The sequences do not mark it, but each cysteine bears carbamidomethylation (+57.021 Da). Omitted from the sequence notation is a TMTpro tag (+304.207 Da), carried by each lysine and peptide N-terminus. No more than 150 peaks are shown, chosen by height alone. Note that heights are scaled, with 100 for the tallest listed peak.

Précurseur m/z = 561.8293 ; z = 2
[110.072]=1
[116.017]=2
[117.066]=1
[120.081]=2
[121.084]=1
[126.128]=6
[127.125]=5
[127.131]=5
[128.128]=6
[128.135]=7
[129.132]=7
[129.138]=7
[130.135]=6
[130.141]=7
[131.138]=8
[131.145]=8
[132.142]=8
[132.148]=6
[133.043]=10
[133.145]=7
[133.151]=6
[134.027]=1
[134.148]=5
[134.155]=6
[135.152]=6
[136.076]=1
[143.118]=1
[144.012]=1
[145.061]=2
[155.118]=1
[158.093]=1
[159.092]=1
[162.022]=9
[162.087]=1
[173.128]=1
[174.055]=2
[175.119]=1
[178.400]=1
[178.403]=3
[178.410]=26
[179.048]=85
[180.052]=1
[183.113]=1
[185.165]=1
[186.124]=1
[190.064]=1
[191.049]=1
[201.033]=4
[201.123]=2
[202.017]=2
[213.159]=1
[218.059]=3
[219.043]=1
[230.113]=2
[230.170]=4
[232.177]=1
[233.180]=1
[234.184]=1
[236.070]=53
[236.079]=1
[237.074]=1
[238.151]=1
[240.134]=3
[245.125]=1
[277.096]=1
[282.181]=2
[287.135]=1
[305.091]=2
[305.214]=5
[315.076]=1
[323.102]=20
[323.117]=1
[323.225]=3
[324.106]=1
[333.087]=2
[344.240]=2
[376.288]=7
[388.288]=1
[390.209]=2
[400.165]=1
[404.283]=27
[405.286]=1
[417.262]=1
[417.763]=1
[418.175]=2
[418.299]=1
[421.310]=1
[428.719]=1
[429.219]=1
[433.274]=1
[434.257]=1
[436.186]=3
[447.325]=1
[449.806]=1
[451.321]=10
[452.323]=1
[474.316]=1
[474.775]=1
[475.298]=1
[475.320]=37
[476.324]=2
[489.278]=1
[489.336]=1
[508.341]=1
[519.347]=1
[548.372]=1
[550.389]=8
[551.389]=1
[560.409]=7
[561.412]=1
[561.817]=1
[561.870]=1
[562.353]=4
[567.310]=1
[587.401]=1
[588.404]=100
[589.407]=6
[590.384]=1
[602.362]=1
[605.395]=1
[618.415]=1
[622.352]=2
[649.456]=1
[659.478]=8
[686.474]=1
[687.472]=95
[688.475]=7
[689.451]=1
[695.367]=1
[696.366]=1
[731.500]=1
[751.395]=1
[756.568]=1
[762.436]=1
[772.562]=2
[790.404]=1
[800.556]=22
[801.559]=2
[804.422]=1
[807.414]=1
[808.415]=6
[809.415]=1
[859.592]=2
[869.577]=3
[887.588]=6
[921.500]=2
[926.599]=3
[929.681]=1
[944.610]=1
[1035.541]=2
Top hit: VALVLSGC - 0.99
Elemental formula: C43[13C]7H88N10[15N]2O14S | Calculated mass: 1121.6439 Da | Backbone bonds with an ion: 7 of 7 | From protein: Glutamine amidotransferase-like class 1 domain-containing protein 3, mitochondrial (GATD3, P0DPI2) | Protein positions: 45-52 | Species: Homo sapiens | Order taken from the database: none
Peak assignments: 117.066: int(SG-28) | 126.128: tag reporter | 127.125: tag reporter | 127.131: tag reporter | 128.128: tag reporter | 128.135: tag reporter | 129.132: tag reporter | 129.138: tag reporter | 130.135: tag reporter | 130.141: tag reporter | 131.138: tag reporter | 131.145: tag reporter | 132.142: tag reporter | 132.148: tag reporter | 133.043: immonium C(cam) | 133.145: tag reporter | 133.151: tag reporter | 134.148: tag reporter | 134.155: tag reporter | 135.152: tag reporter | 145.061: int(SG) | 173.128: int(LS-28) | 179.048: y1 | 180.052: y1 iso1 | 183.113: int(LS-18) | 185.165: int(LV-28) | 201.123: int(LS) | 213.159: int(LV) | 218.059: y2-18 | 236.070: y2 | 237.074: y2 iso1 | 305.091: y3-18 | 305.214: cleaved tag | 323.102: y3 | 324.106: y3 iso1 | 376.288: a1 | 404.283: b1 | 405.286: b1 iso1 | 418.175: y4-18 | 436.186: y4 | 447.325: a2 | 475.320: b2 | 476.324: b2 iso1 | 588.404: b3 | 589.407: b3 iso1 | 659.478: a4 | 687.472: b4 | 688.475: b4 iso1 | 772.562: a5 | 800.556: b5 | 801.559: b5 iso1 | 859.592: a6 | 869.577: b6-18 | 887.588: b6 | 926.599: b7-18 | 944.610: b7

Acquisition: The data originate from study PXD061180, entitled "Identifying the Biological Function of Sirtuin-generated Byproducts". This sample is of Homo sapiens origin. Conditions of this sample: strain: HCT116; material: cell lysate; extract: soluble fraction after 48-58 °C heat gradient; multiplexed treatments: water control, O-acetyl-ADP-ribose, ADP-ribose, nicotinamide, NAD, AMP (1 mM each). Protease used: trypsin. Acquisition: HCD on Orbitrap Fusion Lumos.